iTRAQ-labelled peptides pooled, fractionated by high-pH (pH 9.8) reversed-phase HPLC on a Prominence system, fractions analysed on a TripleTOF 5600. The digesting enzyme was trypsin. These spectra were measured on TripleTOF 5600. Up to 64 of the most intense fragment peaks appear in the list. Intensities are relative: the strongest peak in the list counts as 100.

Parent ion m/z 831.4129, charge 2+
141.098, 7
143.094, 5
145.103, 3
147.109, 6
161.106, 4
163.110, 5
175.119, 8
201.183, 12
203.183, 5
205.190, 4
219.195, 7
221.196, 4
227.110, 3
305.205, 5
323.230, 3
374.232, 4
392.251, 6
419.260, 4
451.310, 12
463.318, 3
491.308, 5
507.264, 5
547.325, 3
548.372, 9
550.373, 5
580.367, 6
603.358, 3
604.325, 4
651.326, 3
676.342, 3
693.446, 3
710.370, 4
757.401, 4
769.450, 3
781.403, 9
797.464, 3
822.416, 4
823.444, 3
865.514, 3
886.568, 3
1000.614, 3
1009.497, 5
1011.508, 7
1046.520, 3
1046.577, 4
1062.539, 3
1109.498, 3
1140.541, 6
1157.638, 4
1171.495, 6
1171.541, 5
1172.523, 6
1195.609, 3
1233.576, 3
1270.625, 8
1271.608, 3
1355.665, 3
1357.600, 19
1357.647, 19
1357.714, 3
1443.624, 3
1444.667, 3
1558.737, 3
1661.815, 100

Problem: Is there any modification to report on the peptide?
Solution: Yes. Present: an iTRAQ 8-plex tag on the N-terminus and carbamidomethylation on C3.

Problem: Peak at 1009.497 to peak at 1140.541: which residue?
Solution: Gap of 131.044 observed, consistent with residue mass 131.040 for methionine (M).

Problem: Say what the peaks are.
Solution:
- 175.12: y1
- 392.25: b1
- 463.32: a2
- 491.31: b2
- 710.37: y6
- 781.40: y7
- 822.42: precursor-H2O^2
- 1009.50: b7
- 1011.51: y9
- 1140.54: b8
- 1171.54: y10
- 1270.63: y11

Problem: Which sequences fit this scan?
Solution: (+304.21)-SVC(+57.02)TEAGMYAIR
Confidence in the match: firm
Close rivals: none

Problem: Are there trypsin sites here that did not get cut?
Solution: Zero missed sites.

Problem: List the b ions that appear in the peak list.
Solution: b1, b2, b7 and b8.

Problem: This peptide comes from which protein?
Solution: AAA+ ATPase domain-containing protein (Ahy_B06g081658, A0A444YLN0), residues 422 to 433 (not unique: other genes encoding it, 3).